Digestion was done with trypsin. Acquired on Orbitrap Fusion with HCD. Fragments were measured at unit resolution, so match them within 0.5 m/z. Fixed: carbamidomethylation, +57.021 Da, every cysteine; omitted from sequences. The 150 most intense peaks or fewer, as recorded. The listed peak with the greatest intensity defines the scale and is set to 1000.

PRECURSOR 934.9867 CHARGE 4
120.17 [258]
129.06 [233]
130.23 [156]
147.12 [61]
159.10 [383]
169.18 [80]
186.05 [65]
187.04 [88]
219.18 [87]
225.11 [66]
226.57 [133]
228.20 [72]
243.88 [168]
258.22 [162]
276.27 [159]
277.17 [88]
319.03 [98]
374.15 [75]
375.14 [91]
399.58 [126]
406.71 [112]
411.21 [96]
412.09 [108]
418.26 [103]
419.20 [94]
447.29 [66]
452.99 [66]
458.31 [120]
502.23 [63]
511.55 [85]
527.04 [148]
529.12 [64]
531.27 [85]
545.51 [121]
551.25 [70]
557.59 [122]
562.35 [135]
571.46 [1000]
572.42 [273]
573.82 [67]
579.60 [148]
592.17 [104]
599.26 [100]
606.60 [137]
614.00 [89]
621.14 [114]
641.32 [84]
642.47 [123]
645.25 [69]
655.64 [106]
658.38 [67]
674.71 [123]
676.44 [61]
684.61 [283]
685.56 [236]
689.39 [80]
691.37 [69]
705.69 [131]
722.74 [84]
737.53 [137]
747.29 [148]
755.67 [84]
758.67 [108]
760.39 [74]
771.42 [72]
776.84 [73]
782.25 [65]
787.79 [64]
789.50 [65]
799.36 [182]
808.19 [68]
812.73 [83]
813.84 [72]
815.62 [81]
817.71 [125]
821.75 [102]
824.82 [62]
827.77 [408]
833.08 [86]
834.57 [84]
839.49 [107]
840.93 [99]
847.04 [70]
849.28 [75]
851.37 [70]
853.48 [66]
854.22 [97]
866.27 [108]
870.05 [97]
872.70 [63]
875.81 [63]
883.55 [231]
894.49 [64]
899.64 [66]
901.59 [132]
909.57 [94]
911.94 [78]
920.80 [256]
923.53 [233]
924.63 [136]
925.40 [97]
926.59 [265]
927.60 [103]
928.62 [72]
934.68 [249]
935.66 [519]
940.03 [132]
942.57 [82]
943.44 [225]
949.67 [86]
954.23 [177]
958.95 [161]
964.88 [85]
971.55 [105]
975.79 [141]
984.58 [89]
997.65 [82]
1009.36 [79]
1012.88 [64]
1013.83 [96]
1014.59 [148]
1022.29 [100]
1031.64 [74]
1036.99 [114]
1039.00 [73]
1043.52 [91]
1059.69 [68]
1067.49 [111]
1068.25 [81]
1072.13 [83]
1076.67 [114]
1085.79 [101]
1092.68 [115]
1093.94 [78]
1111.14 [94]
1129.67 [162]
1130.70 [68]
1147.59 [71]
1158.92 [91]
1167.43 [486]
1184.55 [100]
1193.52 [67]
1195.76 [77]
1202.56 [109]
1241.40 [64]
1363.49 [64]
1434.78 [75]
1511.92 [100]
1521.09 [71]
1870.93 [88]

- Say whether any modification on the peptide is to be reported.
  Yes, this peptide carries cyclisation to pyroglutamate on the N-terminus.

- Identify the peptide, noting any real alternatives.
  {"(pyro)-QKVSESIEINAPADKVWAIVGNFQDGSWIPVVEK": "98%"}

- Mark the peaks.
  y5 571.46
b22^2 1167.43
b23^3 827.77
immonium W 159.10
y6 684.61
y5+i 572.42
immonium F 120.17
y10 1129.67
y2-H2O 258.22
y2 276.27
y9 1014.59
b18^2 975.79
b7-H2O 737.53
b17^2 940.03
b6 642.47
b11^2 592.17
y3 375.14
b7 755.67
b9 997.65
y10+i 1130.70
y7-NH3 853.48
y16^2 894.49
y1 147.12

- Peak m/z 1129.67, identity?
  The peak at m/z 1129.67 is the ion y10, which here means the last 10 residues (DGSWIPVVEK), charge 1+.

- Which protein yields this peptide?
  MxaD family protein (TK0001_4135, A0A2N9ATS0), residues 38 to 71; number of other genes with the same peptide: 2.

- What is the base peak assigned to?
  That peak, m/z 571.46, is y5: the last 5 residues (PVVEK), charge 1+.